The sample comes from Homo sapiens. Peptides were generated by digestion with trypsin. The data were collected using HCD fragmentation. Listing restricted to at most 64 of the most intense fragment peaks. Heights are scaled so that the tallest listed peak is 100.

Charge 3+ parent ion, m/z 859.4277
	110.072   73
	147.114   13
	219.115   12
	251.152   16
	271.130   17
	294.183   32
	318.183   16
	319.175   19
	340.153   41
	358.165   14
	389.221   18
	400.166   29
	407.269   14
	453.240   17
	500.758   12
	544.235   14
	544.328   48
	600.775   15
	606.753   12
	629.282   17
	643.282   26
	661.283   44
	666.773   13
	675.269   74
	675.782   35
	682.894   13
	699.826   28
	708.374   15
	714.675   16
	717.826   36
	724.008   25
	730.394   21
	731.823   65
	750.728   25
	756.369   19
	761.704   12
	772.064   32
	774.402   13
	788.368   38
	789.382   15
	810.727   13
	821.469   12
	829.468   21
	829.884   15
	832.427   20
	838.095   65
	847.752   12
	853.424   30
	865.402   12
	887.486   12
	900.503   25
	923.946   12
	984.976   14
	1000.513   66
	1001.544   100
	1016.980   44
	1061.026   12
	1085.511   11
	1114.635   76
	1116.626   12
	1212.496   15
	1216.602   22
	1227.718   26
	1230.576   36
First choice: FDHM[+15.9949]QQHSGQHLITAVADHLFK 99%
Modifications: oxidation on M4 | Calculated mass: 2575.2390 Da | Matched intensity: 56% | Backbone bonds with an ion: 15 of 21 | Taxon: Homo sapiens | Observed mass: 2575.261 Da
Annotation: y9 = 1001.544; y10 = 1114.635; b5 = 675.269; imm. H = 110.072; p-CH4SO^3+ = 838.095; b12^2+ = 731.823; y4 = 544.328; b18^2+ = 1016.980; b13^2+ = 788.368; y2 = 294.183; y20^3+ = 772.064; p-H2O^3+ = 853.424; b3 = 400.166; y11 = 1227.718; y8 = 900.503; y6 = 730.394; y7 = 829.468; int HL = 251.152; b10 = 1212.496; b14-H2O^2+ = 829.884; y3 = 407.269; y12^2+ = 682.894; y1 = 147.114; b11-NH3^2+ = 666.773; y16^2+ = 887.486; b10^2+ = 606.753; b15-H2O^2+ = 865.402; b16^2+ = 923.946; b19^2+ = 1085.511